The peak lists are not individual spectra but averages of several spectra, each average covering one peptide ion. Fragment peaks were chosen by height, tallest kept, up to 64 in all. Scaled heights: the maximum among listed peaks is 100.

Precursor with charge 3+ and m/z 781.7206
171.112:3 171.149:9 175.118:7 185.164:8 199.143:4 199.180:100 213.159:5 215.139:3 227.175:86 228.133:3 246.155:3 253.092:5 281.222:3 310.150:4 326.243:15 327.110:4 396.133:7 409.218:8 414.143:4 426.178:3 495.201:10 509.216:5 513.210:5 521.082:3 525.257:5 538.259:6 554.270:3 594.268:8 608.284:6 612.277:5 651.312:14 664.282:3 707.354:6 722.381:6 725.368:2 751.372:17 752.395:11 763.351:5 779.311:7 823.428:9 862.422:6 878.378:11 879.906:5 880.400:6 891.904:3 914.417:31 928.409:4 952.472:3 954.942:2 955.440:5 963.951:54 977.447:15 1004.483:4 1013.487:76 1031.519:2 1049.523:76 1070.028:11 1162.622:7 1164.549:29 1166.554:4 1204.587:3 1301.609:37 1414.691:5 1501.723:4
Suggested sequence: LLVVCGPC[Carbamidomethyl]SIHDPETALEYAR
Conf.: very strong
Alternative assignments: nothing close
PTMs: carbamidomethylation on C8; Calculated mass: 2342.1399 Da; Intensity explained: 57%; From protein: Phospho-2-dehydro-3-deoxyheptonate aldolase, Tyr-sensitive (aroF, P00888); Residues: 55-75; Protein's organism: Escherichia coli; Residues the ladder does not order: V4-G6, P7-C8, A16-L17
Labelled peaks:
199.18 a2
227.18 b2
1049.52 y9
1301.61 y11
1164.55 y10
751.37 y13^2
326.24 b3
651.31 y11^2
171.15 int. VV-CO
823.43 y7
185.16 int. LV-CO
409.22 y3
175.12 y1
880.40 y15^2 iso1
538.26 y4
722.38 y6
879.91 y15^2
253.09 int. HD
213.16 int. LV
1414.69 y12
199.14 int. VV
1501.72 y13
246.16 y2
952.47 y8
1031.52 y9-H2O

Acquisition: Sample from Escherichia coli. Ion dissociation was performed by HCD.